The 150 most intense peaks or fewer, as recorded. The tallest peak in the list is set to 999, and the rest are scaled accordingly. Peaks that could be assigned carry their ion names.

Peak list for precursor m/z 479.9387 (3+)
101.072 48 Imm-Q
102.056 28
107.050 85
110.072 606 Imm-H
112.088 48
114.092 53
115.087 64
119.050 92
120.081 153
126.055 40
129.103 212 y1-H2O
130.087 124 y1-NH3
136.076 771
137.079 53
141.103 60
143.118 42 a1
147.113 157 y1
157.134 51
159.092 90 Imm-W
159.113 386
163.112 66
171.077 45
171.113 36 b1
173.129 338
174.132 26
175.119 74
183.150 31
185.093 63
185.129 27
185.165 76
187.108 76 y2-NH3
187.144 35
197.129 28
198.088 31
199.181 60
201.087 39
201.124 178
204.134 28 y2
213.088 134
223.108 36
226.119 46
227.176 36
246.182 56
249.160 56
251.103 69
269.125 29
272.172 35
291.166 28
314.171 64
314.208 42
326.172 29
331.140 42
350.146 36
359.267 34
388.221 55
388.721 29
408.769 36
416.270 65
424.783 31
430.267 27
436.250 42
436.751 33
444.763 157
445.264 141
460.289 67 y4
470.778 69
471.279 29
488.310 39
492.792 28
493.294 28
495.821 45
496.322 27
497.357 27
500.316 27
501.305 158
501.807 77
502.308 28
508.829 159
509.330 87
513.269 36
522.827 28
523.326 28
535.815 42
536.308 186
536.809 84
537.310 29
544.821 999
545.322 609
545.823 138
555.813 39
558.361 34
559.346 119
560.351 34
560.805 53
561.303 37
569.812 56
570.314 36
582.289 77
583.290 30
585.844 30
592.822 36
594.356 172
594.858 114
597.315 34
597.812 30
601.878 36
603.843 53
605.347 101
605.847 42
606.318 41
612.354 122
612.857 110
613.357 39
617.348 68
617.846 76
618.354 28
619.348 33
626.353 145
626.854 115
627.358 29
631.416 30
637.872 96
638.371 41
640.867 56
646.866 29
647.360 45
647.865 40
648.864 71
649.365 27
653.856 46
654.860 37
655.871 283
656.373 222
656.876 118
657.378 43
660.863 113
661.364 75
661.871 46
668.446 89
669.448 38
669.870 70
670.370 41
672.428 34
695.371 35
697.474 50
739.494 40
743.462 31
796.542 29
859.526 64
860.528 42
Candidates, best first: {"[+57.0215]-IWSHGLQVKQGK": "very weak, 15%", "IWSH[+57.0215]GLQVKQGK": "very weak, 15%", "another sequence or form": "moderate, 70%"}

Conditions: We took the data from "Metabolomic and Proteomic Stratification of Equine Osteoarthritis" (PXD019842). Derived from Equus caballus. Conditions of this sample: material: synovial fluid; extract: native (no depletion). Digestion was done with trypsin. For these measurements the instrument was Q Exactive.